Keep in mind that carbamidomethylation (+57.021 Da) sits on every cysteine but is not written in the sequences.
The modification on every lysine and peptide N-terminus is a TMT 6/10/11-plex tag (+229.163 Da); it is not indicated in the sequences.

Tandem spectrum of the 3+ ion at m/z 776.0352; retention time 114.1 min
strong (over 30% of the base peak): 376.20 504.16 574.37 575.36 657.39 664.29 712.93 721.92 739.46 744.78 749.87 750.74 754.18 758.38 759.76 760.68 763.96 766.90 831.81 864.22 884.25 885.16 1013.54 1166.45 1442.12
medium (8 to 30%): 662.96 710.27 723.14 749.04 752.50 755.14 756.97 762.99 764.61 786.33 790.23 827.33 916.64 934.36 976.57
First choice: ECGTLGSTMFEGYCQK
P(correct): 99%
Elemental formula: C93[13C]8H158N22[15N]2O32S3; Monoisotopic mass: 2325.0845 Da; Precursor error: -0.3 ppm; Bond coverage: 9 of 15; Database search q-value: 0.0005; Observed mass: 2325.084 Da
Fragment ions:
y1 376.20
y2 504.16
b10^2 657.39
y3 664.29
b11-H2O^2 712.93
b11^2 721.92
b12^2 750.74
b5 790.23
y4 827.33
b13^2 831.81
y5 884.25
y5 iso1 885.16
b7 934.36
y6 1013.54
b9 1166.45

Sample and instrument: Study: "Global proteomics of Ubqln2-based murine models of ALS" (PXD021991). The study covers Homo sapiens and Mus musculus. The sample: material: hippocampus; tmt channels: Ubqln2 knockout and wild type littermates mixed; method: TMT10-plex SPS-MS3, Orbitrap Fusion; fraction: 6. Digestion was done with trypsin. Peptides were fragmented with CID. Fragment masses are of low resolution, good to about 0.5 m/z.